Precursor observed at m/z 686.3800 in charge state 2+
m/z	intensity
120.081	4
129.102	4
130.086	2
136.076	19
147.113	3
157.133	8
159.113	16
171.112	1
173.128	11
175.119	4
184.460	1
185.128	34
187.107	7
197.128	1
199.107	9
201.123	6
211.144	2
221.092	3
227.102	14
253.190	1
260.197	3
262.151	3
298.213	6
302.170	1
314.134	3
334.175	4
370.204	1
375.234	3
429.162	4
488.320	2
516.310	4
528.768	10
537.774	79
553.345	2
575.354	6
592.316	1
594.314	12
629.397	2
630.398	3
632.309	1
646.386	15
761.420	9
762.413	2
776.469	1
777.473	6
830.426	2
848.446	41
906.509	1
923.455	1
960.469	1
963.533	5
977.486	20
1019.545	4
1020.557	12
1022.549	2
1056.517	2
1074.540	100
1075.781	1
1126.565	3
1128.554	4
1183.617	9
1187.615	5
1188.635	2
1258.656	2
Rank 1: LALPQ[Deamidated]SDASLLSR, firm, 99%
Modified residues: deamidation on Q5
Error: +3.6 ppm
Species: Homo sapiens
Stretches of unproven order: none
Peak annotations:
ion	m/z
a2	157.133
SL-CO internal	173.128
y1	175.119
b2	185.128
PQ[Deamidated]-CO internal	199.107
SL internal	201.123
LP internal	211.144
PQ[Deamidated] internal	227.102
y2	262.151
b3	298.213
PQ[Deamidated]S internal	314.134
y3	375.234
PQ[Deamidated]SD internal	429.162
y4	488.320
y10-H2O(2+)	528.768
y10(2+)	537.774
y5	575.354
y11(2+)	594.314
y6	646.386
y7	761.420
y8-H2O	830.426
y8	848.446
y9-NH3	960.469
y9	977.486
y10-H2O	1056.517
y10	1074.540
y11	1187.615
y12	1258.656

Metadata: The sample was obtained from Homo sapiens. Peptides were produced with trypsin as the protease. MS2 fragmentation method: HCD.